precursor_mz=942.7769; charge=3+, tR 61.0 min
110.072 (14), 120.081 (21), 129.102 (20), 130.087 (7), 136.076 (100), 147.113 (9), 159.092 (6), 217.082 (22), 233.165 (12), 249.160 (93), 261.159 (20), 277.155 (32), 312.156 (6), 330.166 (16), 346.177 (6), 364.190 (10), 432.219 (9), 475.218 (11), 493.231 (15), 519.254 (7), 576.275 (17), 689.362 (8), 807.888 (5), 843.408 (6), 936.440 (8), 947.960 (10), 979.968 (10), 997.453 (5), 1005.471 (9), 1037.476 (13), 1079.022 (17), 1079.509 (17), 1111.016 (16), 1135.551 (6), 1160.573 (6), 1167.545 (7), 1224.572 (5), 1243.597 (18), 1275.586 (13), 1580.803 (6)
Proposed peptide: YISEIFDSWASFRPQYM(+15.99)IGSGNNK
Assignment confidence: 99%
Calculated monoisotopic mass: 2825.3119 Da
Share of listed intensity explained: 87%
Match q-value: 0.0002
Observed mass: 2825.309 Da
Order taken from the database: Y1-I2, S11-R13, P14-M17, G21-N22
Marked peaks:
147.113: y1
261.159: y2
432.219: y4
519.254: y5
576.275: y6
689.362: y7
1224.572: y11
807.888: y14++
843.408: y15++
936.440: y16++
979.968: y17++
1037.476: y18++
1111.016: y19++
1167.545: y20++
1275.586: y22++
277.155: b2
364.190: b3
493.231: b4
129.102: y1-H2O
130.087: y1-NH3
1160.573: y11-CH4SO
947.960: y17-CH4SO++
1135.551: y20-CH4SO++
1243.597: y22-CH4SO++
346.177: b3-H2O
475.218: b4-H2O
249.160: a2
217.082: int SE
312.156: int ISE-H2O
330.166: int ISE
120.081: imm(F)
136.076: imm(Y)
159.092: imm(W)

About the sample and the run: The peptides result from digestion with trypsin. Fragmented using HCD.